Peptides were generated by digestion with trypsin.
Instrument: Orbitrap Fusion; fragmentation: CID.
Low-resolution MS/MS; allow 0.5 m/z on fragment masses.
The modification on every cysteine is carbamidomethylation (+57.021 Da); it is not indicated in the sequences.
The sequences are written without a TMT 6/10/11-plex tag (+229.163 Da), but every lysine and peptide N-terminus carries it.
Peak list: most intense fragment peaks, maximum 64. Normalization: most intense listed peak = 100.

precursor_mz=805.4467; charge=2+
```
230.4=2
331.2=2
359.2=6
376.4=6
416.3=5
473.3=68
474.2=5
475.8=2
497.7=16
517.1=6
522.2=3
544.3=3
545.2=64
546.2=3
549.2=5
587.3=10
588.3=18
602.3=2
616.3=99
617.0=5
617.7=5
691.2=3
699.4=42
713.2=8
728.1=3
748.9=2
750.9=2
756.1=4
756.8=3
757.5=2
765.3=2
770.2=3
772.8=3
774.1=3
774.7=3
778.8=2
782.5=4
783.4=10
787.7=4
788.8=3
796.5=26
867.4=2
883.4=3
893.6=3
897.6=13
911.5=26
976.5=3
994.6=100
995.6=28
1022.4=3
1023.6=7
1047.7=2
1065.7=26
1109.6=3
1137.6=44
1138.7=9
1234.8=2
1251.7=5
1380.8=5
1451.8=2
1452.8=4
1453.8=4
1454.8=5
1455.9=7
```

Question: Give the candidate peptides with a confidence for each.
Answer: EGEAPPTPEPK (99%)

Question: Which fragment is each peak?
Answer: 331.2 -> a1, 376.4 -> y1, 416.3 -> b2, 473.3 -> y2, 474.2 -> y2 13C, 497.7 -> y7++, 545.2 -> b3, 546.2 -> b3 13C, 588.3 -> a4, 602.3 -> y3, 616.3 -> b4, 699.4 -> y4, 713.2 -> b5, 783.4 -> y5-NH3, 796.5 -> prec-H2O++, 897.6 -> y6, 911.5 -> b7, 976.5 -> y7-H2O, 994.6 -> y7, 995.6 -> y7 13C, 1047.7 -> y8-H2O, 1065.7 -> y8, 1109.6 -> a9, 1137.6 -> b9, 1138.7 -> b9 13C, 1251.7 -> y10

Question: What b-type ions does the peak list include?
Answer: b2, b3, b4, b5, b7 and b9.

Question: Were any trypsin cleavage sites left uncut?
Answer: No missed cleavages.